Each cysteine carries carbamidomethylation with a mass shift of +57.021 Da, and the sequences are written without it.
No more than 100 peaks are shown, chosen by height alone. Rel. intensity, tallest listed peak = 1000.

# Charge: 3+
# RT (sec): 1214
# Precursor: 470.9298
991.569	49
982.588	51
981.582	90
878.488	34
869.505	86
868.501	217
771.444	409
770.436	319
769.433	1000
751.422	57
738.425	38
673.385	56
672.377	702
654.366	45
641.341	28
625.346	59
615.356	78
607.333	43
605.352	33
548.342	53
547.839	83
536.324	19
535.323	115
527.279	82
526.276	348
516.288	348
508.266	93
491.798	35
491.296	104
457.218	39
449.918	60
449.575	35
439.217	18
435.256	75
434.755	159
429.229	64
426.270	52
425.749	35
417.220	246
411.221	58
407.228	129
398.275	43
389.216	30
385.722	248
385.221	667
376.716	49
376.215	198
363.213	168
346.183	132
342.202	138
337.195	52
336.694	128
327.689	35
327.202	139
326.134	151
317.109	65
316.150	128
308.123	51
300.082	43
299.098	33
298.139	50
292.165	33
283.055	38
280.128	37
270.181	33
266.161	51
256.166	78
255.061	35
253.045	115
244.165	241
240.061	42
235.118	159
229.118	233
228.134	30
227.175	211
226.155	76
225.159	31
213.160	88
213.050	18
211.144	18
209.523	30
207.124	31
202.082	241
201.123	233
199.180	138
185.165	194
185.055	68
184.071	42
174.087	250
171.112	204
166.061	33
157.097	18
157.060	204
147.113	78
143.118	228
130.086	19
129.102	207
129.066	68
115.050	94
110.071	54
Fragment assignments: imm H (110.071), y1-18 (129.102), y1-17 (130.086), y1 (147.113), a2 (174.087), b2-18 (184.071), b2-17 (185.055), int. IV-28 (185.165), int. II-28 (199.180), int. DI-28 (201.123), b2 (202.082), int. PH-28 (207.124), int. IV (213.160), y2-18 (226.155), int. II (227.175), int. DI (229.118), int. PH (235.118), y2 (244.165), int. HK (266.161), int. KY (292.165), int. SDI-18 (298.139), b3-18 (299.098), b3-17 (300.082), int. SDI (316.150), b3 (317.109), y5^2 (336.694), y5^2 iso1 (337.195), int. DII (342.202), int. PHK (363.213), y6^2 (385.221), y6^2 iso1 (385.722), y3-18 (389.216), y3 (407.228), y7^2 (434.755), y7^2 iso1 (435.256), y8^2 (491.296), y8^2 iso1 (491.798), int. PHKY (526.276), int. PHKY iso1 (527.279), y4 (535.323), y4 iso1 (536.324), y9^2 (547.839), y9^2 iso1 (548.342), y10^2 (605.352), y5 (672.377), y5 iso1 (673.385), y6 (769.433), y6 iso1 (770.436), y7 (868.501), y7 iso1 (869.505), y8 (981.582), y8 iso1 (982.588)
Candidates, best first:
- NSDIIVPHKYPK	secure, 99%
Mods: none
Formula: C65H103N17O18
Intensity explained: 67%
Taxon: Homo sapiens
Precursor neutral mass: 1409.768 Da
Order not shown by the fragments: N1-S2
Probable second peptide in the scan: AVVGVVAGGGR [z=2] - b2 (171.112), b3 (270.181), b4 (327.202), y4 (346.183), y5 (417.220), b5 (426.270), y6 (516.288), y7 (615.356), y9 (771.444)

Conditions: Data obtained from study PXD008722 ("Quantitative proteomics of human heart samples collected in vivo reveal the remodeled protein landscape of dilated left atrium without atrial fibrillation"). Species of origin: Homo sapiens. The sample: material: right atrium biopsy; clinical group: mitral valve regurgitation; fraction: 12. Protease: trypsin. Fragmentation by HCD; spectra measured on Q Exactive.